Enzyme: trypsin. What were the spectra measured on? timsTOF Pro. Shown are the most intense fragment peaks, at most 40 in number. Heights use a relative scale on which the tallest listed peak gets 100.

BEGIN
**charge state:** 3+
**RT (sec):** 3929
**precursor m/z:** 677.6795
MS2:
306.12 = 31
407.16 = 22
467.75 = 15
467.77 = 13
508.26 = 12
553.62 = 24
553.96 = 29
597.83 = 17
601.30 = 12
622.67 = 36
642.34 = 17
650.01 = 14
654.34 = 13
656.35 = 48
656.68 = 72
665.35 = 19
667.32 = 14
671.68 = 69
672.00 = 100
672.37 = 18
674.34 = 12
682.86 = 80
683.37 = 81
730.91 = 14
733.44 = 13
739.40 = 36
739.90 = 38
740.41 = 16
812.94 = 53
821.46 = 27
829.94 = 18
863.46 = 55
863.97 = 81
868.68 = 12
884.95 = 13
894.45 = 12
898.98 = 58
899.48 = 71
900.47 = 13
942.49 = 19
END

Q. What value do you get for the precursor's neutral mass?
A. It comes to 2030.017 Da, via (m/z − 1.00728) × 3.

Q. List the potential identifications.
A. M[Oxidation]SATFIGNSTAIQ[Deamidated]ELFKR
Probability: 0.90

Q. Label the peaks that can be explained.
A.
- b4, 407.16
- y7^2, 467.77
- y11^2, 654.34
- parent-CH4SO^3, 656.35
- parent-CH4SO^3 13C, 656.68
- parent-H2O^3, 671.68
- parent-NH3^3, 672.00
- y12-NH3^2, 674.34
- y12^2, 682.86
- y12^2 13C, 683.37
- y13^2, 739.40
- y13^2 13C, 739.90
- y14^2, 812.94
- y6, 821.46
- y15^2, 863.46
- y15^2 13C, 863.97
- y16^2, 898.98
- y16^2 13C, 899.48
- y17^2, 942.49

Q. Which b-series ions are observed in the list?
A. b4.

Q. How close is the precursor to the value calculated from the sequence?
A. Error in ppm: +1.2 (calculated m/z 677.6787).

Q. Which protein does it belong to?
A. Tubulin beta-4B chain (TUBB4B, Q3MHM5), residues 363 to 380 (other genes whose proteins hold it: 3).

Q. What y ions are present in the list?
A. y6, y7, y11, y12, y13, y14, y15, y16 and y17.